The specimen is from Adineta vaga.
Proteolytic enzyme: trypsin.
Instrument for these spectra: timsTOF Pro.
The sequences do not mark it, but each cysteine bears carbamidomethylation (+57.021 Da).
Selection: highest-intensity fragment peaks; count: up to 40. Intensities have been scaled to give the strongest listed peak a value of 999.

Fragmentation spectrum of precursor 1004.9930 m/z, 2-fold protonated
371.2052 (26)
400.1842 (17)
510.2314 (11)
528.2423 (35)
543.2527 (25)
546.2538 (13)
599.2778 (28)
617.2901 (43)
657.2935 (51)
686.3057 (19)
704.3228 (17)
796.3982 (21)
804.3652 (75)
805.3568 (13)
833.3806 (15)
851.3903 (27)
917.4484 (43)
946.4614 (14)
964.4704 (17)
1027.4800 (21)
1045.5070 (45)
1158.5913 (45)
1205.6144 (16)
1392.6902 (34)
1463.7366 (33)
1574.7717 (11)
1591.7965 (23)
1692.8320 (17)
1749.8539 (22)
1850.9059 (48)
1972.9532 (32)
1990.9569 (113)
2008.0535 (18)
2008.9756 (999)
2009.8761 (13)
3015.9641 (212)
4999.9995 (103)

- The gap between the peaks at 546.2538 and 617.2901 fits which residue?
  The distance between the peaks is 71.0363, which fits the residue mass of alanine (A), 71.0371.

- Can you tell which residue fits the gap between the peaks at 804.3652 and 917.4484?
  The gap is 113.0832, which matches leucine or isoleucine (L/I), residue mass 113.0841.

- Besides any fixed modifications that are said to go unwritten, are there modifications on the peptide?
  No, none.

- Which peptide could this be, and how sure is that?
  GTTGTQASFLQLFNGDHSK
Confidence in the match: 99%

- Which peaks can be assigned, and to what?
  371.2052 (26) y3
400.1842 (17) b5-H2O
510.2314 (11) none
528.2423 (35) b6-H2O
543.2527 (25) y5
546.2538 (13) b6
599.2778 (28) b7-H2O
617.2901 (43) b7
657.2935 (51) y6
686.3057 (19) b8-H2O
704.3228 (17) b8
796.3982 (21) y14++
804.3652 (75) y7
805.3568 (13) none
833.3806 (15) b9-H2O
851.3903 (27) b9
917.4484 (43) y8
946.4614 (14) b10-H2O
964.4704 (17) b10
1027.4800 (21) none
1045.5070 (45) y9
1158.5913 (45) y10
1205.6144 (16) b12
1392.6902 (34) y12
1463.7366 (33) y13
1574.7717 (11) y14-NH3
1591.7965 (23) y14
1692.8320 (17) y15
1749.8539 (22) y16
1850.9059 (48) y17
1972.9532 (32) none
1990.9569 (113) none
2008.0535 (18) none
2008.9756 (999) prec
2009.8761 (13) none
3015.9641 (212) none
4999.9995 (103) none